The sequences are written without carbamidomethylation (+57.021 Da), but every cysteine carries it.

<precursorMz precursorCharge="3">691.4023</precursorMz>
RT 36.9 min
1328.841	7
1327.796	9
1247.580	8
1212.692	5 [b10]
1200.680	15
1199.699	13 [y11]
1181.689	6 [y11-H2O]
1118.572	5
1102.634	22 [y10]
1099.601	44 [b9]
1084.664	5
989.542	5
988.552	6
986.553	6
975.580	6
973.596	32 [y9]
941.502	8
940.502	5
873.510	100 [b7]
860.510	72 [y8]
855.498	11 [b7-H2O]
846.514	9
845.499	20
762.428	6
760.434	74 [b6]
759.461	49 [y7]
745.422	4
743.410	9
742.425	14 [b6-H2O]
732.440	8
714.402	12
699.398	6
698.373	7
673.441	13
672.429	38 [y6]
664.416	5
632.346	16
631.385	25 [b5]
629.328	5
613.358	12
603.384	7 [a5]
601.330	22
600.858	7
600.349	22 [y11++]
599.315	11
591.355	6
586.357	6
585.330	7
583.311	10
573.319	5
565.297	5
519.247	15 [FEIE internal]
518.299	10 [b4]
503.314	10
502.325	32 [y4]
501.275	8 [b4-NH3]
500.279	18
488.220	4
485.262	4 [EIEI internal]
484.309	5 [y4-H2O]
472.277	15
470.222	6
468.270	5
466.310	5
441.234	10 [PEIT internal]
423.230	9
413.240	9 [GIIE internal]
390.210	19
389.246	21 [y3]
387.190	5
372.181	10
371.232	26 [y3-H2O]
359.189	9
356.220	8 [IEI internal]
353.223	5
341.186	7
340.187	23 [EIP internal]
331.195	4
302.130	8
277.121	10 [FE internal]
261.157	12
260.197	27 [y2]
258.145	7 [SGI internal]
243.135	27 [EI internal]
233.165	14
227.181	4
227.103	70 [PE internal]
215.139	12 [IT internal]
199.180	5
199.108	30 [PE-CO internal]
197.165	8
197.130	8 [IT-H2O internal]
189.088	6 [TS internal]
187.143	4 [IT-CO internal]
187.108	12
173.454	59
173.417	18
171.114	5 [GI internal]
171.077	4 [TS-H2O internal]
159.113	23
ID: KLFEIEIPEITSGIIEIK
Confidence in the match: near certain, 99%
Modifications: none
Chemical formula: C97H162N20O29
Protein match: Transcription termination/antitermination protein NusA (nusA, D5RDJ3)
Location: 213-230
Species: Fusobacterium nucleatum

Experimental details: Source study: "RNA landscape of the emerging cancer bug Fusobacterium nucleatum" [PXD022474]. Source organism: Fusobacterium nucleatum subsp. nucleatum ATCC 23726. Sample details: strain: ATCC 23726. The enzyme used for digestion was trypsin. Mass spectrometer Orbitrap Fusion, fragmentation HCD.